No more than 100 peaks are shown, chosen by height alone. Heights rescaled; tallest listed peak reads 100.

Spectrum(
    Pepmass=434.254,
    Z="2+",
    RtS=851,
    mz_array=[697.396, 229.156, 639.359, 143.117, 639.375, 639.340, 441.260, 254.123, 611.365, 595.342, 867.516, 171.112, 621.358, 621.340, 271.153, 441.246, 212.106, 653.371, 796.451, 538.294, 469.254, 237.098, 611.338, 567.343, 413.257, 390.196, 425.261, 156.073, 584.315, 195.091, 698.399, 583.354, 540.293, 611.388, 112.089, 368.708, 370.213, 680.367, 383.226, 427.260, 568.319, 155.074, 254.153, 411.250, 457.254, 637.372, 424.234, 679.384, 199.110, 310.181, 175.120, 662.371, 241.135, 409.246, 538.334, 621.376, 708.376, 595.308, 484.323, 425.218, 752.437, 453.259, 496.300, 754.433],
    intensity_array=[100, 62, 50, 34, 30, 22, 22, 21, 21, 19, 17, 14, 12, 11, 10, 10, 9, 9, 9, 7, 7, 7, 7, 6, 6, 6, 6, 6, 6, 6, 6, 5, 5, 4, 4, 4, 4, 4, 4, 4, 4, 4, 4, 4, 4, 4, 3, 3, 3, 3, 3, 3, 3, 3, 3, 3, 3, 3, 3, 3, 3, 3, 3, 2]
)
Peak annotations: {"112.089": "Imm-R-NH3", "143.117": "a2+", "171.112": "b2+", "199.110": "PT internal", "229.156": "y2+", "271.153": "NR internal", "368.708": "b7++", "370.213": "VNR internal", "409.246": "y4-H2O+", "413.257": "a4+", "424.234": "b4-NH3+", "425.261": "prec-H2O++", "427.260": "y4+", "441.260": "b4+", "469.254": "NRPT internal", "538.294": "b5+", "583.354": "y5+", "611.365": "a6+", "621.340": "b6-H2O+", "639.359": "b6+", "679.384": "y6-H2O+", "680.367": "y6-NH3+", "697.396": "y6+", "698.399": "y6+ isotope", "796.451": "y7+"}
Suggested sequence: AVNRPTPL
Probability correct: 99%
Alternatives: -
Intensity explained: 60%
Cleavages seen: 7 of 7

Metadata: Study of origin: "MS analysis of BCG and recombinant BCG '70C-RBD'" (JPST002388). Sample details: organism: Mycobacterium bovis BCG; medium: Sauton medium; extract: SDS-PAGE gel band, in-gel trypsin digest. Protein digestion was performed with trypsin. Analysis was carried out on TripleTOF 5600.